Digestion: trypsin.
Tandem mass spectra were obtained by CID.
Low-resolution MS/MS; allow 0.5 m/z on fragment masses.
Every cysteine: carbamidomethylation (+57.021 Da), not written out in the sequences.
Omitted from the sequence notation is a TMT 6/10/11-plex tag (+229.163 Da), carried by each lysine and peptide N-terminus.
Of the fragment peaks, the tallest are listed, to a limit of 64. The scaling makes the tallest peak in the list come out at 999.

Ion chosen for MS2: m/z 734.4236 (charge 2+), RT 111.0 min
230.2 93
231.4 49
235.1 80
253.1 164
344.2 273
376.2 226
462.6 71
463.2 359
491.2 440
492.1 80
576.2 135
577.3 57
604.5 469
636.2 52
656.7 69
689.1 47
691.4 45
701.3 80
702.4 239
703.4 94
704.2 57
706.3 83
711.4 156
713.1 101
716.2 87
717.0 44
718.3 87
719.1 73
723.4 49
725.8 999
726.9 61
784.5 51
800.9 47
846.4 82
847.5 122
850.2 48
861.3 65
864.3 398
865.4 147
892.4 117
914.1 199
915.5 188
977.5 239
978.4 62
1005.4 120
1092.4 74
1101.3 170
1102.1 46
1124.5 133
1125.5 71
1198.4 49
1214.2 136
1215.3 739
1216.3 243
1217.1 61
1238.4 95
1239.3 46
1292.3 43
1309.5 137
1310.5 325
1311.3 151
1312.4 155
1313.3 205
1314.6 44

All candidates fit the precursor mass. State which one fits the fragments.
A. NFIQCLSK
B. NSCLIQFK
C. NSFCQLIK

A fits best. b and y ions matched to peaks: 12 for A, 5 for B and 4 for C.

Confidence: high, 98%
Ions assigned: 344.2 (b1) | 376.2 (y1) | 463.2 (y2 or a2) | 491.2 (b2) | 492.1 (b2 isotope) | 576.2 (a3 or y3) | 604.5 (b3) | 718.3 (y4-18) | 725.8 (parent-18(2+)) | 846.4 (y5-18) | 847.5 (y5-17) | 864.3 (y5) | 865.4 (y5 isotope) | 892.4 (b5) | 977.5 (y6) | 978.4 (y6 isotope) | 1005.4 (b6) | 1092.4 (b7) | 1124.5 (y7) | 1125.5 (y7 isotope)